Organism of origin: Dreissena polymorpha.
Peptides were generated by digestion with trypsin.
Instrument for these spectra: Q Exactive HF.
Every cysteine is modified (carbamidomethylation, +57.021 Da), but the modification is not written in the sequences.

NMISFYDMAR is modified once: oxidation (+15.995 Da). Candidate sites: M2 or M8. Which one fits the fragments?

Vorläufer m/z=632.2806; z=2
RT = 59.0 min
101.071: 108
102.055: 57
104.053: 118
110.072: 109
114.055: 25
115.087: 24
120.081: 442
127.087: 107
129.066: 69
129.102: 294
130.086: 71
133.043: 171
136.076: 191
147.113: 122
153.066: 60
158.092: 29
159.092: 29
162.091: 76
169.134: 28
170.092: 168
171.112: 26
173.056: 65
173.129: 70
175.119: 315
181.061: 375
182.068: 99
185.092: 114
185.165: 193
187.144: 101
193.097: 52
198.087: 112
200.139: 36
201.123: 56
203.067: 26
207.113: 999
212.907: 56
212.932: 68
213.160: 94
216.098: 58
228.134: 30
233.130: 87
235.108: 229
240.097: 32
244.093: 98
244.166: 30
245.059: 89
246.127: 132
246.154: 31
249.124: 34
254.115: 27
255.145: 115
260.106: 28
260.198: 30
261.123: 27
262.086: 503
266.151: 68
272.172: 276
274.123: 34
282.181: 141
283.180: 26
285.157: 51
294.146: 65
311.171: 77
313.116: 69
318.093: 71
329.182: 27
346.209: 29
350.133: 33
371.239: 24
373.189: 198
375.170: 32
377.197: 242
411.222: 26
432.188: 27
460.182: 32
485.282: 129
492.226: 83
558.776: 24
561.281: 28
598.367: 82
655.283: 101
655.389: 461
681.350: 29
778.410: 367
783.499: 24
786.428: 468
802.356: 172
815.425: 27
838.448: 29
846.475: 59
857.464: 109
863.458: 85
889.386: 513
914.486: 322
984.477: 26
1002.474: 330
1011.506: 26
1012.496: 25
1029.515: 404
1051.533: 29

The modified residue is M2: NM(ox)ISFYDMAR. b2 at 262.086, y7 at 889.386 and y8 at 1002.474 can be matched with the modification on M2, but not with it on M8.

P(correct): 0.99
Annotated peaks: immonium M 104.05, immonium F 120.08, immonium Y 136.08, y1-17 158.09, y1 175.12, b2-64 198.09, b2-17 245.06, y2 246.15, b2 262.09, b3-64 311.17, b3 375.17, y3 377.20, y4 492.23, y5 655.28, y6 802.36, y7 889.39, y8 1002.47